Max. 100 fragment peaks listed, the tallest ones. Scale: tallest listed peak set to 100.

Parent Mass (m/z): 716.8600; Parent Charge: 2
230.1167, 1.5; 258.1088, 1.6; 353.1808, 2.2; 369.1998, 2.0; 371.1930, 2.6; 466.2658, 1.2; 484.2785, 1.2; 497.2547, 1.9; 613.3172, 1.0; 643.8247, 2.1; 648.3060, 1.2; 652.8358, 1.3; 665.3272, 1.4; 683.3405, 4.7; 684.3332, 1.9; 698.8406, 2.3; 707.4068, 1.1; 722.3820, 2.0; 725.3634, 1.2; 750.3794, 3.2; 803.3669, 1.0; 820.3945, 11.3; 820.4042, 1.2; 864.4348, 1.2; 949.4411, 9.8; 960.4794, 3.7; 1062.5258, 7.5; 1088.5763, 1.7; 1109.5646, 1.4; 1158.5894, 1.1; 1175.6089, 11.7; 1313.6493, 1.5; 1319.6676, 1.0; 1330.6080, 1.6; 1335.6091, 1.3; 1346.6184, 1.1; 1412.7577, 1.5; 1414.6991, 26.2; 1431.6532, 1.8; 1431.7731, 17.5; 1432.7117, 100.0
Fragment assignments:
m/z 369.20: y3 +GHR
m/z 497.25: y4 +Q
m/z 683.34: y5 +W
m/z 820.39: y6 +H
m/z 949.44: y7 +E
m/z 1062.53: y8 +L
m/z 1175.61: y9 +L
m/z 258.11: b2 +EQ
m/z 371.19: b3 +L
m/z 484.28: b4 +L
m/z 613.32: b5 +E
m/z 750.38: b6 +H
m/z 803.37: y6-NH3
m/z 1158.59: y9-NH3
m/z 643.82: y10-NH3++
m/z 353.18: b3-H2O
m/z 466.27: b4-H2O
m/z 230.12: a2
m/z 722.38: a6
m/z 1432.71: precursor
Possible peptides:
#1 EQLLEHWQGHR: secure
PTMs: none | Formula: C63H93N21O18 | Precursor error: +3.3 ppm | Explained intensity: 70% | Neutral mass: 1431.705 Da

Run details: Material from Chryseobacterium nematophagum was analysed. The protein sample was treated with trypsin for digestion. Spectrometer: timsTOF HT.